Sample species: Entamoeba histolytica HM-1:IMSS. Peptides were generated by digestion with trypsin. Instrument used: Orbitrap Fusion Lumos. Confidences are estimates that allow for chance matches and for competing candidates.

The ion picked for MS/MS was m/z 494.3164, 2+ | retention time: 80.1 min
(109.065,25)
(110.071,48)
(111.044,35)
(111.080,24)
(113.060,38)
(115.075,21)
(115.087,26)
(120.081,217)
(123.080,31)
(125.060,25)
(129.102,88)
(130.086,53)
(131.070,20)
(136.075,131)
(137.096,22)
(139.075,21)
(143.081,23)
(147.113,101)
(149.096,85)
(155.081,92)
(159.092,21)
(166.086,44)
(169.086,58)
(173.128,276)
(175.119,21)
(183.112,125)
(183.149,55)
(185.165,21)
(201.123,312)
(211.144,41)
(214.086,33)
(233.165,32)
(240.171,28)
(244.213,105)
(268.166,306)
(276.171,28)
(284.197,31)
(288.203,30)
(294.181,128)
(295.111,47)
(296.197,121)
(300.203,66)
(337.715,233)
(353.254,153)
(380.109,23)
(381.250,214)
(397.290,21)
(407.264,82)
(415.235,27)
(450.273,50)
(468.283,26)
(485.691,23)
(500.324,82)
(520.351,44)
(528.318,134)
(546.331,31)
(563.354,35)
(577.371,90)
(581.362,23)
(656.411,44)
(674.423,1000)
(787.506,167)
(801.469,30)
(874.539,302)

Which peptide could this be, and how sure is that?
ISLPGLLFK 0.99

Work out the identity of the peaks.
674.423 → y(6)
201.123 → b(2)
268.166 → int(LPG)
874.539 → y(8)
173.128 → a(2)
337.715 → y(6) 2+
120.081 → immonium F
381.250 → int(LPGL)
787.506 → y(7)
528.318 → int(PGLLF)
294.181 → y(2)
183.112 → b(2)-H2O
296.197 → b(3)-H2O
147.113 → y(1)
155.081 → int(PG)
577.371 → y(5)
129.102 → y(1)-H2O
407.264 → y(3)
183.149 → int(LP-CO)
130.086 → y(1)-NH3
450.273 → b(5)-H2O
520.351 → y(4)
211.144 → int(LP)
563.354 → b(6)-H2O
284.197 → int(GLL)
276.171 → y(2)-H2O
468.283 → b(5)
581.362 → b(6)